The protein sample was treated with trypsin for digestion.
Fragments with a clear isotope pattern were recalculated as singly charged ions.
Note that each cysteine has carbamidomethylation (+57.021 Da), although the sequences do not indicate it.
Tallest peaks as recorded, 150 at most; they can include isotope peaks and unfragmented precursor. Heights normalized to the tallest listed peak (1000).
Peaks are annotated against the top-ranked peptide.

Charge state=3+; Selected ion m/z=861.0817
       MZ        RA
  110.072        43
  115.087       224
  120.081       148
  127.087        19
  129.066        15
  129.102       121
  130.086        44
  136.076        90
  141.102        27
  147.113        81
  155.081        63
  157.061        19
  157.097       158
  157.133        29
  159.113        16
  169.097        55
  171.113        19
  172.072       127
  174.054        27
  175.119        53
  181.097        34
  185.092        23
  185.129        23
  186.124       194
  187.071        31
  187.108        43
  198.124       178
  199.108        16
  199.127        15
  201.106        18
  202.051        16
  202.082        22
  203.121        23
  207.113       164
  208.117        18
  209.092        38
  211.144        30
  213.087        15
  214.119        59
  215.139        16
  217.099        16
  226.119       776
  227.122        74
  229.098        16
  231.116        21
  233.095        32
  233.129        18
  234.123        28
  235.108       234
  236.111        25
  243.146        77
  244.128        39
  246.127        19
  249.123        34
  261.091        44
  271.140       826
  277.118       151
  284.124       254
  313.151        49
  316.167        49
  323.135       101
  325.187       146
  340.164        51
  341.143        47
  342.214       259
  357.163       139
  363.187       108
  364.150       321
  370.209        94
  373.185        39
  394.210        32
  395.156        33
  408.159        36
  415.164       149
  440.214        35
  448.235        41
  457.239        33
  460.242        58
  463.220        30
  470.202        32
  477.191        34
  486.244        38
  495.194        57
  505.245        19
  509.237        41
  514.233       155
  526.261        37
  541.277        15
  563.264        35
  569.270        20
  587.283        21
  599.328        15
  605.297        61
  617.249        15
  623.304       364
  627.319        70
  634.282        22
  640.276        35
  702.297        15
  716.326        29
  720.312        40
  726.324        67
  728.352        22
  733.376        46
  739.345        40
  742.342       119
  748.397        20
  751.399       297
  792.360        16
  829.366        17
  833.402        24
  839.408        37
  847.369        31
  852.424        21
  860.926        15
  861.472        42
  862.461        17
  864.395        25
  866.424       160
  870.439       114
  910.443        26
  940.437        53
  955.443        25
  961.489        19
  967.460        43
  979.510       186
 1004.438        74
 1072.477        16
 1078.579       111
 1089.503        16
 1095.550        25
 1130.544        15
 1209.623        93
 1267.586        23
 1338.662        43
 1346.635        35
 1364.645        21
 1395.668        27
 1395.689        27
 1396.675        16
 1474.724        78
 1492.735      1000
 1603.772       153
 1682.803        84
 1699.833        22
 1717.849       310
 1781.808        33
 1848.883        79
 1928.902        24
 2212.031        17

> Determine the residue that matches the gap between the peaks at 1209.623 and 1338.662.
The match is glutamate (E): gap 129.039, residue mass 129.043.

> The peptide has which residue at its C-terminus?
Lysine, symbol K.

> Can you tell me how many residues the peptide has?
Its length is 23 residues.

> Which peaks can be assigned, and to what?
147.113 → y1
363.187 → y3
623.304 → y5
751.399 → y6
866.424 → y7
979.510 → y8
1078.579 → y9
1209.623 → y10
1338.662 → y11
1395.689 → y12
1492.735 → y13
1717.849 → y15
1848.883 → y16
2212.031 → y19
157.097 → b2
271.140 → b3
370.209 → b4
457.239 → b5
864.395 → b8
1089.503 → b10
130.086 → y1-NH3
605.297 → y5-H2O
1474.724 → y13-H2O
1603.772 → y14-NH3
1699.833 → y15-H2O
440.214 → b5-NH3
587.283 → b6-NH3
716.326 → b7-NH3
847.369 → b8-NH3
1072.477 → b10-NH3
129.102 → a2
243.146 → a3
342.214 → a4
127.087 → internal PG-CO
155.081 → internal PG
159.113 → internal VS-CO
169.097 → internal VS-H2O
172.072 → internal GN
186.124 → internal NV-CO
187.071 → internal GE
187.108 → internal VS
198.124 → internal PQ-CO
203.121 → internal MV-CO
207.113 → internal SF-CO
214.119 → internal NV
217.099 → internal SF-H2O
226.119 → internal PQ
231.116 → internal MV
233.095 → internal EM-CO
235.108 → internal SF
244.128 → internal DK
249.123 → internal FE-CO
261.091 → internal EM
277.118 → internal FE
284.124 → internal PGE
364.150 → internal SFE
408.159 → internal FEM
415.164 → internal PGEM
463.220 → internal VSFE
495.194 → internal SFEM
509.237 → internal PQPGE
514.233 → internal PGEMV
627.319 → internal PGEMVI
640.276 → internal PQPGEM
120.081 → immonium F
136.076 → immonium Y
199.127 → internal PQ-CO isotope
208.117 → internal SF-CO isotope
227.122 → internal PQ isotope
236.111 → internal SF isotope

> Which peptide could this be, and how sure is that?
#1 VGNVSFEMPQPGEMVIDKPYSEK: almost certain, 99%

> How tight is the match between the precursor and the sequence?
-0.3 ppm, based on a calculated m/z of 861.0819.

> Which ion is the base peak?
The ion y13 accounts for m/z 1492.735: the last 13 residues (PGEMVIDKPYSEK), charge 1+.